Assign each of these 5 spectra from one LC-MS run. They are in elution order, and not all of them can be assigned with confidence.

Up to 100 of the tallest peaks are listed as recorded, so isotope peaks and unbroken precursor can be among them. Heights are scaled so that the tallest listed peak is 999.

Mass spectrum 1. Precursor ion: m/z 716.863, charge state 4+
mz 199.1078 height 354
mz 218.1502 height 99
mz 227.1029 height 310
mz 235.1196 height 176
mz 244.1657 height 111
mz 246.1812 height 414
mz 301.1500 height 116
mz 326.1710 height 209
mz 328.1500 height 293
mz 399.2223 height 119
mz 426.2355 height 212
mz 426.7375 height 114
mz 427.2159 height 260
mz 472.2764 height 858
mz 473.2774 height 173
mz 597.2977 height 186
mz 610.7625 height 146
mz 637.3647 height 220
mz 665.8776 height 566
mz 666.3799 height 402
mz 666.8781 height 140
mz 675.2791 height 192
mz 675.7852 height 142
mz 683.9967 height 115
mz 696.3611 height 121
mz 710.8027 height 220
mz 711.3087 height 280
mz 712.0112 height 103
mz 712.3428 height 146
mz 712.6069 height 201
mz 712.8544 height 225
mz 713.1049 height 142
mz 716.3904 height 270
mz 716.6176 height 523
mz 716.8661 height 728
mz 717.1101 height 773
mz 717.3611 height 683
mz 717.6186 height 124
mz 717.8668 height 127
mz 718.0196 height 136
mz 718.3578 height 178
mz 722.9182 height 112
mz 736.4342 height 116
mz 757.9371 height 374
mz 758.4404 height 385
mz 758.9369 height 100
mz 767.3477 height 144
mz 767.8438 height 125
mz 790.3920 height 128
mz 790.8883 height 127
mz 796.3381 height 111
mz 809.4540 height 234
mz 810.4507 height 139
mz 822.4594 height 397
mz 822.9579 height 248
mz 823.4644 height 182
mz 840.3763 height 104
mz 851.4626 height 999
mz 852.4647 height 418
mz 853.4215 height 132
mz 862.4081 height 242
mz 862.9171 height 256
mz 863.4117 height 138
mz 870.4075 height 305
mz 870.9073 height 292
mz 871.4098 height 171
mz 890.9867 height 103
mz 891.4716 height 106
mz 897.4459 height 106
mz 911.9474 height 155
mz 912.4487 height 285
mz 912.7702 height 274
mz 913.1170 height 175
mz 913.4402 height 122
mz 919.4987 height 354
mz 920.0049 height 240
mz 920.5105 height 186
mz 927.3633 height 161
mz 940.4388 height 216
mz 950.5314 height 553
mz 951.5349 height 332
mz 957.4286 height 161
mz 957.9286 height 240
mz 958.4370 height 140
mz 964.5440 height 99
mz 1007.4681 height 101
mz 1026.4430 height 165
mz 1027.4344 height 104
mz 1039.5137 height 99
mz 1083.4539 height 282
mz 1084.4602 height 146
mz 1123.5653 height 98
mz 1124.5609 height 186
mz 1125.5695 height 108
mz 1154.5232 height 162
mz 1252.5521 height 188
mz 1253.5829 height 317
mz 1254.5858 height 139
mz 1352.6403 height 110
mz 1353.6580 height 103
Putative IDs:
#1 KGDTFSC(+57.02)MVGHEALPLAFTQK(+42.05)TIDR: 0.60
Peak labels: 716.87 = parent++++, 758.44 = y13++, 1083.45 = b10, 711.31 = b13++ 13C, 912.77 = y24+++, 712.85 = parent-NH3++++ 13C, 710.80 = b13++, 712.61 = parent-NH3++++, 675.28 = b12++, 1026.44 = b9, 927.36 = b8, 610.76 = b11++, 1084.46 = b10 13C, 767.35 = b14++, 675.79 = b12++ 13C, 713.10 = parent-NH3++++ 13C2, 767.84 = b14++ 13C, 301.15 = b3, 722.92 = y12++, 796.34 = b7, 897.45 = b24+++, 758.94 = y13++ 13C

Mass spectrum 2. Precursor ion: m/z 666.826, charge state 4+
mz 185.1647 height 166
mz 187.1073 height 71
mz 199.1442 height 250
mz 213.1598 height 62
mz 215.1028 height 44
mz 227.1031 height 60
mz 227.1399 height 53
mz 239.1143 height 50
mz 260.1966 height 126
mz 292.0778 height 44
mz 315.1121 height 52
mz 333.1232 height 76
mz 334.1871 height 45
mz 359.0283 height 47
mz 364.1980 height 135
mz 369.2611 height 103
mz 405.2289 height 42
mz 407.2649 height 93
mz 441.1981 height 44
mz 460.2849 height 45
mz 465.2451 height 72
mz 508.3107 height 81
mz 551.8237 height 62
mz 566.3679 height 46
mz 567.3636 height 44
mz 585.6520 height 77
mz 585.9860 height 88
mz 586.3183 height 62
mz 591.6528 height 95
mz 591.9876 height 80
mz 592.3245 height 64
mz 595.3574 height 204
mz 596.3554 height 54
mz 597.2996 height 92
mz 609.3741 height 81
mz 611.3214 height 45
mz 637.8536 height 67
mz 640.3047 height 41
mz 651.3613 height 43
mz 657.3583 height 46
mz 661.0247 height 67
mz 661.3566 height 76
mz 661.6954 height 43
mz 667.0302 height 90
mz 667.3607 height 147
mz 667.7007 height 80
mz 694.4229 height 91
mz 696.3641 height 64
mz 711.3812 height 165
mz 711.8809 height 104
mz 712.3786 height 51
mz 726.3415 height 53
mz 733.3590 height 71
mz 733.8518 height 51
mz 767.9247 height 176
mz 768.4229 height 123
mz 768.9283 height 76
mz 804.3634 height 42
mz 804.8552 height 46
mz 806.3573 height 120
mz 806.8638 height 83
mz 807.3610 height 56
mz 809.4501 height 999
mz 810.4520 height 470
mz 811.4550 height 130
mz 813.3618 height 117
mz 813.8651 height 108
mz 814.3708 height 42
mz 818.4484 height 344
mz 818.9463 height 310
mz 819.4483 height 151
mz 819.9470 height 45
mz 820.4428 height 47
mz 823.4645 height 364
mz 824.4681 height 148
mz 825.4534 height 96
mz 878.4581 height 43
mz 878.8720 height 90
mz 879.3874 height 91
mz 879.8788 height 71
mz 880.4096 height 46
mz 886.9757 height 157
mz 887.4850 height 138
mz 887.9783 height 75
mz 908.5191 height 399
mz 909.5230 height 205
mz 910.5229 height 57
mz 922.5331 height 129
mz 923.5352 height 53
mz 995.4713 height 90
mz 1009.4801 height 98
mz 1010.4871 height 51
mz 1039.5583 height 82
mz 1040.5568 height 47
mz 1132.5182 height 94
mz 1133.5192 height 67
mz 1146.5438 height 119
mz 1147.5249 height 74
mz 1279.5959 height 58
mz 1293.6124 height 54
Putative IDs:
#1 LVRPEVDVMC(+57.02)TAFHDNEE(+14.02)TFLK: 0.55
#2 LVRPEVDVMC(+57.02)TAFHDNE(+14.02)ETFLK: 0.30
The fragments leave the site open.
Peak labels (best match): 809.45 = b7, 810.45 = b7 13C, 908.52 = b8, 909.52 = b8 13C, 595.36 = b5, 185.16 = a2, 811.46 = b7 13C2, 260.20 = y2, 1146.54 = y9, 813.36 = y13++, 813.87 = y13++ 13C, 369.26 = b3, 1009.48 = y8, 407.26 = y3, 694.42 = b6, 878.87 = y14++, 1039.56 = b9, 508.31 = y4, 333.12 = internal-C(+57.02)TA, 733.36 = y12++, 213.16 = b2, 910.52 = b8 13C2, 1293.61 = y10, 596.36 = b5 13C, 315.11 = internal-C(+57.02)TA-H2O, 1010.49 = y8 13C, 1040.56 = b9 13C, 804.86 = y13-NH3++, 441.20 = internal-PEVD, 567.36 = a5, 651.36 = y5, 814.37 = y13++ 13C2, 804.36 = y13-H2O++, 405.23 = b7++

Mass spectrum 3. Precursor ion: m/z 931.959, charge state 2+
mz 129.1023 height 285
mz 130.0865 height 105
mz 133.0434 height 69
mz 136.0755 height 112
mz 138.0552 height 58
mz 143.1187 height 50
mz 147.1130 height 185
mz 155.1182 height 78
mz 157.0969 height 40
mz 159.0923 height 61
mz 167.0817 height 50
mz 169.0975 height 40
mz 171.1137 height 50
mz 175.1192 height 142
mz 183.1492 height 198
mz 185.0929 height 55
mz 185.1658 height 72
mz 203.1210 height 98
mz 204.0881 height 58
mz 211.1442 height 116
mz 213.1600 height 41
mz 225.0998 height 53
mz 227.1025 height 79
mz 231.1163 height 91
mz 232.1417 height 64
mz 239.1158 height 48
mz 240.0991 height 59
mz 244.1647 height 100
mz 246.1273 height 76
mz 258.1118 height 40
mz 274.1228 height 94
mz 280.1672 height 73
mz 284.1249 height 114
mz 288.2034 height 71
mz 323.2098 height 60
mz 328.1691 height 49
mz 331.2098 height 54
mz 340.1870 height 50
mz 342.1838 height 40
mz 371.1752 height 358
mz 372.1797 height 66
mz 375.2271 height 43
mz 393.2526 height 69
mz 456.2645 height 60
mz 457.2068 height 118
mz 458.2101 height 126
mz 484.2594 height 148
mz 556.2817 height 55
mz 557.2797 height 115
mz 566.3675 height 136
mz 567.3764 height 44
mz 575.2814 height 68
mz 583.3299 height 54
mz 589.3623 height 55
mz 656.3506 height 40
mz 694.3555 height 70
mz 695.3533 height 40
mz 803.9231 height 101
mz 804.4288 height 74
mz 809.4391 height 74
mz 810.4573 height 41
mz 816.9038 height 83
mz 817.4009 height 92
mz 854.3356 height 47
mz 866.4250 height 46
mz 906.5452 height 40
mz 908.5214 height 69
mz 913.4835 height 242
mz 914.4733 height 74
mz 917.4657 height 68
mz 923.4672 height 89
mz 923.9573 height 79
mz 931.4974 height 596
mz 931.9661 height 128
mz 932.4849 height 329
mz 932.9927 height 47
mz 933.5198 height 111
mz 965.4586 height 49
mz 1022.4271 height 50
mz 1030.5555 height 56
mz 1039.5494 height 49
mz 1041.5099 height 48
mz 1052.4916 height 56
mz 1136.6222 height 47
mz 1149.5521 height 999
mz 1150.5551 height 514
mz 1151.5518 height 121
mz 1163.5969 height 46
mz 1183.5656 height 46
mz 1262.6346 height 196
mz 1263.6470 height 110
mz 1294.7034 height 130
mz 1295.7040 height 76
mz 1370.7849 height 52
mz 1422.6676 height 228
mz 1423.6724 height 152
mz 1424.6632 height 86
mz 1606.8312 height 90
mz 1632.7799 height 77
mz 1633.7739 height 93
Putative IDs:
#1 VMPIC(+57.02)LPSK(+27.99)DYAEVGR: 0.75
#2 VMPIC(+57.02)LPS(+27.99)KDYAEVGR: 0.10
The fragments leave the site open.
Peak labels (best match): 1149.55 = y10, 1150.56 = y10 13C, 371.18 = internal-PIC(+57.02), 1422.67 = y12, 1262.63 = y11, 1423.67 = y12 13C, 484.26 = internal-PIC(+57.02)L, 175.12 = y1, 931.97 = parent++, 458.21 = internal-C(+57.02)LPS, 1151.55 = y10 13C2, 136.08 = immonium Y, 1263.65 = y11 13C, 203.12 = a2, 1633.77 = y14 13C, 817.40 = y14++ 13C, 231.12 = b2, 816.90 = y14++, 1632.78 = y14, 694.36 = y6, 133.04 = immonium C(cam), 575.28 = y10++, 372.18 = internal-PIC(+57.02) 13C, 232.14 = y2, 1052.49 = y9, 331.21 = y3, 328.17 = b3, 965.46 = y8, 342.18 = internal-MPI, 695.35 = y6 13C

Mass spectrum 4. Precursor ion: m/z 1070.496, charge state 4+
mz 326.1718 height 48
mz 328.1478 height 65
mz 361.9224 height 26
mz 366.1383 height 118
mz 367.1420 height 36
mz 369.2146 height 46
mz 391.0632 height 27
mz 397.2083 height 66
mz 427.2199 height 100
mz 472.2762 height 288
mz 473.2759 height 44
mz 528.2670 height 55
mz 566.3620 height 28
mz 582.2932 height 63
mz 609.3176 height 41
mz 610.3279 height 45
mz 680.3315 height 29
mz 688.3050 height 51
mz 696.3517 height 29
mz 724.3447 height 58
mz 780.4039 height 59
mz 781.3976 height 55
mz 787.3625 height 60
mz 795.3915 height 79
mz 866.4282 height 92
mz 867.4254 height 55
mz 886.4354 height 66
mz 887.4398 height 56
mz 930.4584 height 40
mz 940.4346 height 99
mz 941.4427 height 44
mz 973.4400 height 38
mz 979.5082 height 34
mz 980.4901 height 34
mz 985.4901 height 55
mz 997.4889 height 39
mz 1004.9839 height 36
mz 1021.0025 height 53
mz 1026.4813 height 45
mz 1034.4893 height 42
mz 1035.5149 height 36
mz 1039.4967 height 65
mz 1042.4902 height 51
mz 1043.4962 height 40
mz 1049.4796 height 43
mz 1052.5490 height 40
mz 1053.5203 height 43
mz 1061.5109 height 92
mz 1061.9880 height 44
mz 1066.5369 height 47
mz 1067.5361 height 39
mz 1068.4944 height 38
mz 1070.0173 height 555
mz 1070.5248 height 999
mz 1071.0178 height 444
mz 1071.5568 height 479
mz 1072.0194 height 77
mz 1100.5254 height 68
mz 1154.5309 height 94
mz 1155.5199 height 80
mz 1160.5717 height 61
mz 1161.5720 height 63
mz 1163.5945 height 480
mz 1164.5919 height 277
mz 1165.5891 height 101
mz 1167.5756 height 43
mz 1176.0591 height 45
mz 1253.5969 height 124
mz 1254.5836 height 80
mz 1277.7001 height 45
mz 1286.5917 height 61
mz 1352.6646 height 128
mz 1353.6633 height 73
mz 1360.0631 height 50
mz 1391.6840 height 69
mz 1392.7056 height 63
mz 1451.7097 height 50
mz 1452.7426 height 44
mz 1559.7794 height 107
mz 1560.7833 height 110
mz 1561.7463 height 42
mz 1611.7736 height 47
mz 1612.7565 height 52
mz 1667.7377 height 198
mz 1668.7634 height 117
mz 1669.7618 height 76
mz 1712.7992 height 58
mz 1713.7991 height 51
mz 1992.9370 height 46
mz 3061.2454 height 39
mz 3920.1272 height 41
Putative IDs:
#1 EC(+57.02)C(+57.02)EKPLLEKSHC(+57.02)IAEVENDEM(+15.99)PADLPSLAADFVESK picked at isotope +2: 0.65
#2 EC(+57.02)C(+57.02)EKPLLEKSHC(+57.02)IAEVEN(+0.98)DEM(+15.99)PADLPSLAADFVESK picked at isotope +1: 0.20
Deamidation and a 13C precursor both add about 1 Da.
Peak labels (best match): 1163.59 = y11, 1164.59 = y11 13C, 1560.78 = y15 13C, 1559.78 = y15, 1165.59 = y11 13C2, 866.43 = y8, 1155.52 = b19-NH3++, 795.39 = y7, 1391.68 = y13, 397.21 = internal-PADL, 582.29 = y11++, 780.40 = y15++, 724.34 = y6, 867.43 = y8 13C, 1042.49 = b17++, 326.17 = internal-DLP, 1066.54 = y10, 369.21 = internal-PSLA, 609.32 = y5, 1067.54 = y10 13C, 979.51 = y9, 696.35 = y13++

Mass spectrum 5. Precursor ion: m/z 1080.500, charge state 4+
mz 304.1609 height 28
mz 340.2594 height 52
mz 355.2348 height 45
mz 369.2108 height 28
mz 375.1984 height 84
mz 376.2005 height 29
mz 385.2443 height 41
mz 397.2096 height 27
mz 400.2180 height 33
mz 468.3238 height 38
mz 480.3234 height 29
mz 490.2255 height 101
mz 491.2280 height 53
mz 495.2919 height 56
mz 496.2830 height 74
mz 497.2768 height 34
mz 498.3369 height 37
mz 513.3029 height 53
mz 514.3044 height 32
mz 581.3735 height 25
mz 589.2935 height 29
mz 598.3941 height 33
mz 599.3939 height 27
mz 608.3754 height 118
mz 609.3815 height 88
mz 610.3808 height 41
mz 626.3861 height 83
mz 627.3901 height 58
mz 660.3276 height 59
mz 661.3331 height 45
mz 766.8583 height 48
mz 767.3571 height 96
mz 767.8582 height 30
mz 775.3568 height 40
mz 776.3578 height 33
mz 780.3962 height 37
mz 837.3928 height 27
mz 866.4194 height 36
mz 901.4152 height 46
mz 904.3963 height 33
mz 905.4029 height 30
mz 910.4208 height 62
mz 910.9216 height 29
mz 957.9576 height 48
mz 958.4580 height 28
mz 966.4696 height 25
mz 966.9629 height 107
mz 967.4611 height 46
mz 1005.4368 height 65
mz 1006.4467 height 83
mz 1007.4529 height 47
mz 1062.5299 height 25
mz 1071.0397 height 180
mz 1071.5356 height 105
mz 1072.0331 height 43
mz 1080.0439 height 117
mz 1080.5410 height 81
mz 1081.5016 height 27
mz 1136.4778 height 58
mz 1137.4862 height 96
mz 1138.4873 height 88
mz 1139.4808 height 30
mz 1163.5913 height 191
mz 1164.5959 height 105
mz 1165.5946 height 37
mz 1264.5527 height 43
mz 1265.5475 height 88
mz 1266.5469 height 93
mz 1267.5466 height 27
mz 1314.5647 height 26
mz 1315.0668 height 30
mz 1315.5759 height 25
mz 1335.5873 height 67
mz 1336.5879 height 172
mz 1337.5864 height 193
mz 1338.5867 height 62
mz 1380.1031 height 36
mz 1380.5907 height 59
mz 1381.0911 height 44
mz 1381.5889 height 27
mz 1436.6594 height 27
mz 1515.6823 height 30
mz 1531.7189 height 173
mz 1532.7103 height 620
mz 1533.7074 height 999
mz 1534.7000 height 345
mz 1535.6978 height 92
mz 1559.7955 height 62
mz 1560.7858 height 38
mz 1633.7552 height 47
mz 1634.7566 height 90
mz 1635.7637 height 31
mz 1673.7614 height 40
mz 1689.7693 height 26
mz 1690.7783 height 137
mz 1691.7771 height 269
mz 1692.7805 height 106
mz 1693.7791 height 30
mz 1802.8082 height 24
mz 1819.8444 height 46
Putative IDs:
#1 EC(+57.02)C(+57.02)EK(+58.01)PLLEKSHC(+57.02)IAEVENDEMPADLPSLAADFVESK: 0.30
#2 EC(+57.02)C(+57.02)EKPLLEK(+58.01)SHC(+57.02)IAEVENDEMPADLPSLAADFVESK: 0.05
The fragments leave the site open.
Peak labels (best match): 1163.59 = y11, 1164.60 = y11 13C, 910.42 = y17++, 1559.80 = y15, 1819.84 = y17, 901.42 = y17-H2O++, 1560.79 = y15 13C, 1165.59 = y11 13C2, 780.40 = y15++, 866.42 = y8, 910.92 = y17++ 13C, 837.39 = y16-NH3++, 1802.81 = y17-NH3

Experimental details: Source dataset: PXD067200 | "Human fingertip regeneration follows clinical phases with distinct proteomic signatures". Sample from Homo sapiens. Recorded for this sample: material: wound fluid; clinical group: fingertip amputation wound; treatment: silicone finger cap. Proteolysis: trypsin. The mass spectrometer used for acquisition was Q Exactive HF.